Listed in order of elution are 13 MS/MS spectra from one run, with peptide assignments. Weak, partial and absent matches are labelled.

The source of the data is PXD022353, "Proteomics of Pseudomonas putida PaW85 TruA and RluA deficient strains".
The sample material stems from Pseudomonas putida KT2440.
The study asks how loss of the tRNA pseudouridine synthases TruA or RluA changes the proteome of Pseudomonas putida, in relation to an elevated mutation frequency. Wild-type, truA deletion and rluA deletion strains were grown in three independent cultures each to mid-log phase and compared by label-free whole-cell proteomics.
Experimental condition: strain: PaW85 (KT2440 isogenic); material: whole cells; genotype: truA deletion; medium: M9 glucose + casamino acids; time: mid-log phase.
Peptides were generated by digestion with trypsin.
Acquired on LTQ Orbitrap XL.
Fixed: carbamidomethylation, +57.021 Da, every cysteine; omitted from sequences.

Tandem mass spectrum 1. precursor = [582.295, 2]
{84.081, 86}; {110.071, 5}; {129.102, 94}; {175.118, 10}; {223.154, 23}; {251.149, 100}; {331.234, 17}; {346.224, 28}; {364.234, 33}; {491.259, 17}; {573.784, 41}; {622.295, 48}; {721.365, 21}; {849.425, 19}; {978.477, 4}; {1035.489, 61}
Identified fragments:
175.12  y1
491.26  y5
622.30  y6
721.37  y7
849.43  y8
978.48  y9
1035.49  y10
573.78  precursor-17^2
84.08  imm(K-17)
What it could be:
* KGEQVMSAGTR, probability 0.99
Elemental formula: C46H82N16O17S; Order taken from the database: S7-T10

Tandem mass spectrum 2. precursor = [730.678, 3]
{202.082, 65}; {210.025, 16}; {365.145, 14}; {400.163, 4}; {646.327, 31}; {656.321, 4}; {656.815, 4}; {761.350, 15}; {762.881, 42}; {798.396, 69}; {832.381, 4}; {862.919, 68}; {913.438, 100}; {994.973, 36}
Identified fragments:
646.33  y6
761.35  y7
832.38  y8
656.32  y13^2
762.88  y15^2
798.40  y16^2
862.92  y17^2
913.44  y18^2
994.97  y19^2
202.08  b2
365.15  b3
What it could be:
* SNYTEAGRPPDVAADAGNTQR, probability 0.90
Elemental formula: C89H140N30O35; Order taken from the database: S1-N2, G7-R8, P9-A13, A16-R21

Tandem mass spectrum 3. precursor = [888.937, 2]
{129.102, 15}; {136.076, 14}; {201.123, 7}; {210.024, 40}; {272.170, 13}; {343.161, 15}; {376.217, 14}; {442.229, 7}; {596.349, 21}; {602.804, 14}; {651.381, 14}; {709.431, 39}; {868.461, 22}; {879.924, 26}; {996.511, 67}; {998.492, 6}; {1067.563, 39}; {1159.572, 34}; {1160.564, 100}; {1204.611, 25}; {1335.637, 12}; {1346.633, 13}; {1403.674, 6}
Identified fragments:
272.17  y2
596.35  y5
709.43  y6
996.51  y9
1067.56  y10
1204.61  y11
602.80  y11^2
1335.64  y12
343.16  b3
442.23  b4
201.12  a2
879.92  precursor-18^2
What it could be:
* VENVMHAGDDLPQVPR, probability 0.99
Elemental formula: C75H121N23O25S; Order taken from the database: V1-N3, G8-D10, P12-V14, P15-R16

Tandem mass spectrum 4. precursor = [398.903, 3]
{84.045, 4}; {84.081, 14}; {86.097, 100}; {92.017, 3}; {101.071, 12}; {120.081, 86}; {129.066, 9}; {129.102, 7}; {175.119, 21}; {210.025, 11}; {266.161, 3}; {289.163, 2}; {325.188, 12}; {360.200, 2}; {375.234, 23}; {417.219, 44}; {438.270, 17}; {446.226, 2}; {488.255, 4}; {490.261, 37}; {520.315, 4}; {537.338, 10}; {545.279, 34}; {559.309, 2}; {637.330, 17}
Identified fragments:
175.12  y1
289.16  y2
360.20  y3
417.22  y4
488.26  y5
545.28  y6
325.19  b3
438.27  b4
537.34  b5
520.32  b5-17
101.07  int(GA-28)
129.07  int(GA)
86.10  imm(L/I)
What it could be:
* NPILVIGAGANR, probability 0.99
Elemental formula: C52H91N17O15; Order taken from the database: N1-I3

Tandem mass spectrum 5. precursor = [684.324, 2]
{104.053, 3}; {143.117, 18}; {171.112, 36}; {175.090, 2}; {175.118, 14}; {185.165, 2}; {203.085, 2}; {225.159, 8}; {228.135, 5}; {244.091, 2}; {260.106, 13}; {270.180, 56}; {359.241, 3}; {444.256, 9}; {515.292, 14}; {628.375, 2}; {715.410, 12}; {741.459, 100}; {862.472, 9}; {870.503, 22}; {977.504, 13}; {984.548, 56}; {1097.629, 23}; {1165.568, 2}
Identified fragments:
175.12  y1
444.26  y4
515.29  y5
628.38  y6
715.41  y7
862.47  y8
977.50  y9
1165.57  y11
203.09  b2
260.11  b3
175.09  a2
104.05  imm(M)
What it could be:
* MAGMDFSIAPATR, probability 0.99
Elemental formula: C58H94N16O18S2; Order taken from the database: M1-A2, P10-T12

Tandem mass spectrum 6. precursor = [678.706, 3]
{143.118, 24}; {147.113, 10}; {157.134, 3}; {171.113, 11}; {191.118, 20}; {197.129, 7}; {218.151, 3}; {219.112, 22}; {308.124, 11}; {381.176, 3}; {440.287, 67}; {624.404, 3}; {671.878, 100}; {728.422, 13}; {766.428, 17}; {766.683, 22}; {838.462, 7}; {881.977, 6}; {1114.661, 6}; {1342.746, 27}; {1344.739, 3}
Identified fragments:
147.11  y1
218.15  y2
1114.66  y11
1342.75  y13
671.88  y13^2
728.42  y14^2
838.46  y16^2
881.98  y17^2
171.11  b2
143.12  a2
308.12  int(SGY)
What it could be:
* GLTSGYIPMGGVIVRDTVAK, probability 0.90
Elemental formula: C90H152N24O27S; Order taken from the database: G1-L2, G5-Y6, P8-M9, G10-V18

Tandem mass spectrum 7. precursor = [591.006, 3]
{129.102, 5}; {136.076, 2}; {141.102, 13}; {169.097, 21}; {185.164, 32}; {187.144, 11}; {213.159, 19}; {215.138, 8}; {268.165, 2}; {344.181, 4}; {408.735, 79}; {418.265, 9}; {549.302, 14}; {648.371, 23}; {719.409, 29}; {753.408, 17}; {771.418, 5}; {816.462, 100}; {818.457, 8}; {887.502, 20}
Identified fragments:
418.27  y4
549.30  y5
648.37  y6
719.41  y7
816.46  y8
408.74  y8^2
887.50  y9
213.16  b2
771.42  b8
129.10  y1-18
753.41  b8-18
185.16  a2
141.10  int(AP-28)
169.10  int(AP)
187.14  int(TI-28)
215.14  int(TI)
268.17  int(PAV)
344.18  int(TIE)
What it could be:
* IVTIEASGIAPAVMTGLK, probability 0.90
Elemental formula: C79H139N19O24S; Order taken from the database: I1-V2, T3-G8, T15-K18

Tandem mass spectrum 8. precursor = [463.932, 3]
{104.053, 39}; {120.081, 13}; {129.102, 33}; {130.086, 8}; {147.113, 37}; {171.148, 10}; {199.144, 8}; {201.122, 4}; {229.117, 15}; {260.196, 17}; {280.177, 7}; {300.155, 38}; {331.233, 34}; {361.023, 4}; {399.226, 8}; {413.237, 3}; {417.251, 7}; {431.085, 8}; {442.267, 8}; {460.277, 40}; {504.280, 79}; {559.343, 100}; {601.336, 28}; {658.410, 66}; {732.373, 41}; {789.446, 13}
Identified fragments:
147.11  y1
260.20  y2
331.23  y3
460.28  y4
559.34  y5
280.18  y5^2
658.41  y6
789.45  y7
504.28  b4
601.34  b5
732.37  b6
129.10  y1-18
130.09  y1-17
442.27  y4-18
171.15  int(VV-28)
199.14  int(VV)
201.12  int(VE-28)
229.12  int(VE)
300.16  int(VEA)
399.23  int(VVEA)
413.24  int(VEAL)
104.05  imm(M)
120.08  imm(F)
What it could be:
* DKFLPMVVEALK, probability 0.99
Elemental formula: C65H108N14O17S; Order taken from the database: D1-L4

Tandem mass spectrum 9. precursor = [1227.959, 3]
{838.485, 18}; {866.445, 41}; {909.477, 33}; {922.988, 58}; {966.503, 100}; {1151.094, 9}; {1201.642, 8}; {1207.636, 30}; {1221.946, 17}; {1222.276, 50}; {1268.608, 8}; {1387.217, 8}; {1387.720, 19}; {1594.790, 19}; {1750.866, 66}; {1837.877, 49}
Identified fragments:
909.48  y9
1268.61  y12
1750.87  y17
1837.88  y18
838.49  b8
866.45  b16^2
922.99  b17^2
966.50  b18^2
1151.09  b22^2
1207.64  b23^2
1387.22  b26^2
1594.79  b31^2
1221.95  precursor-18^3
1222.28  precursor-17^3
1387.72  b26^2 M+1
What it could be:
* GMRPLAVLPDNITTDHLSPSNAIMLDSAAGEYLAK, probability 0.60
* another sequence or form, probability 0.40

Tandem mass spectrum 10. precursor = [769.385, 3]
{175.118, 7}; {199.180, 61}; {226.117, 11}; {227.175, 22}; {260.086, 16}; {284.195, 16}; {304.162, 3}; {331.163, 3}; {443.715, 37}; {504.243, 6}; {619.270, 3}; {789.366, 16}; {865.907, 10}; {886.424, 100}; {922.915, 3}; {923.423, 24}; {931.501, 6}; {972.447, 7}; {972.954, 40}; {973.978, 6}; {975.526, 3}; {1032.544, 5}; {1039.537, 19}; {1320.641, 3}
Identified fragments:
175.12  y1
304.16  y2
504.24  y4
619.27  y5
789.37  y7
886.42  y8
443.72  y8^2
1039.54  y19^2
931.50  b8
1032.54  b9
973.98  y18-18^2
199.18  int(IL-28)
226.12  int(PGA)
227.18  int(IL)
What it could be:
* MPILTFIDTPGAYPGIDAEER, probability 0.90
Elemental formula: C104H160N24O33S; Order taken from the database: M1-P2, I3-D8, P10-Y13, G15-I16, A18-E19

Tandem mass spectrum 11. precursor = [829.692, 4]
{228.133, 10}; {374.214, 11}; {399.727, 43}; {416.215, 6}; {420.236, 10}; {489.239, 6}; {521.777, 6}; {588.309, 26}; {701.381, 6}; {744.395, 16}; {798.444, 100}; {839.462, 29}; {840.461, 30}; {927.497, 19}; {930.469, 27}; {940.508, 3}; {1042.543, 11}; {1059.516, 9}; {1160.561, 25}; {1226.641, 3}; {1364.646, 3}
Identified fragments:
374.21  y3
489.24  y4
588.31  y5
701.38  y6
798.44  y7
399.73  y7^2
927.50  y8
1364.65  b12
228.13  int(GVA)
What it could be:
* LGIDYVFANELEVVDGKVTGVAVEPIVDAQR, probability 0.60
* another sequence or form, probability 0.40

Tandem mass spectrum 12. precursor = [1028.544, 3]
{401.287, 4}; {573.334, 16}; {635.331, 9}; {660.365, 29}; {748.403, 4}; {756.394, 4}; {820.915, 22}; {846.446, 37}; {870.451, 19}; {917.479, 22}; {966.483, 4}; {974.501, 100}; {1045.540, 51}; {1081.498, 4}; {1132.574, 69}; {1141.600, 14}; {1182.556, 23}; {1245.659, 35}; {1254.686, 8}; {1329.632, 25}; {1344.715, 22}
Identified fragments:
401.29  y3
573.33  y5
660.37  y6
846.45  y7
917.48  y8
974.50  y9
1045.54  y10
1132.57  y11
1245.66  y12
1344.72  y13
1141.60  b12
1254.69  b13
756.39  b16^2
820.92  b17^2
870.45  b18^2
What it could be:
* GRVTGVQTADGVLAADEVVLSAGAWSGDLLR, probability 0.90
Elemental formula: C133H219N39O45; Order taken from the database: G1-V12, A14-D16, G27-D28, L29-R31

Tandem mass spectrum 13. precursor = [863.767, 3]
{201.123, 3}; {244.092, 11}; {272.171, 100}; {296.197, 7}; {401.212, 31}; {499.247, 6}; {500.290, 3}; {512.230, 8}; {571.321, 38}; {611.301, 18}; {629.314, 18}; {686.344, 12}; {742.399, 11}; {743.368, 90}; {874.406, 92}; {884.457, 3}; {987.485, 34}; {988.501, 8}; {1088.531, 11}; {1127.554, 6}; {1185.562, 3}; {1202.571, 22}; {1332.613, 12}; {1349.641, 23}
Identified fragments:
272.17  y2
401.21  y3
500.29  y4
571.32  y5
686.34  y6
743.37  y7
874.41  y8
987.49  y9
1088.53  y10
1202.57  y11
1349.64  y12
201.12  b2
629.31  b6
742.40  b7
884.46  b9
1127.55  b11
1185.56  y11-17
1332.61  y12-17
296.20  b3-18
611.30  b6-18
244.09  int(DQ)
What it could be:
* VTIEDAIAADQIFNTLMGDAVEPR, probability 0.50
* VTIEDAIAADQLFNTLMGDAVEPR, probability 0.50
These differ only by I and L, which have the same mass.